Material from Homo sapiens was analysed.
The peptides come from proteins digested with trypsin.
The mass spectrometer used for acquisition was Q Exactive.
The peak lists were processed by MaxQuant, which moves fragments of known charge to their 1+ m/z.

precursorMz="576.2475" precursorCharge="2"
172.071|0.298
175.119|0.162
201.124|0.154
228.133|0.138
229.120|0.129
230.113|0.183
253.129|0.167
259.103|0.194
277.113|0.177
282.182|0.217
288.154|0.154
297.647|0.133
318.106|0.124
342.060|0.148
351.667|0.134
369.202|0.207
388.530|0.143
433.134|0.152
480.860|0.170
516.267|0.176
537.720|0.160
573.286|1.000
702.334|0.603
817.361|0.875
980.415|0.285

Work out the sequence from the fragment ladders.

Precursor at m/z 576.2475 and 2+, hence neutral mass 1150.480 Da.

y ions read from the C-terminal end; the starting point is water plus a proton (19.018):
y1 175.119: +156.101 = R
y3 369.202: +194.083 = a gap that may be G + H (this step gives no order)
y4 516.267: +147.065 = F
y5 573.286: +57.019 = G
y6 702.334: +129.048 = E
y7 817.361: +115.027 = D
y8 980.415: +163.054 = Y
Subtract the last y ion from the whole peptide (MH+): 171.07 = a gap that may be G + N (this step gives no order)

From these steps alone: <171.07>YDEGF<194.083>R.

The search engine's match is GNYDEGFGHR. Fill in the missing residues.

GN weighs 171.064, for the gap of 171.07.
GH weighs 194.080, for the gap of 194.083.
Total: 1150.479 Da calculated, 1150.480 Da from the precursor.

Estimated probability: 0.99
Labelled peaks:
172.071 → b2
175.119 → y1
318.106 → b3-NH3
351.667 → y6 2+
369.202 → y3
433.134 → b4-NH3
516.267 → y4
573.286 → y5
702.334 → y6
817.361 → y7
980.415 → y8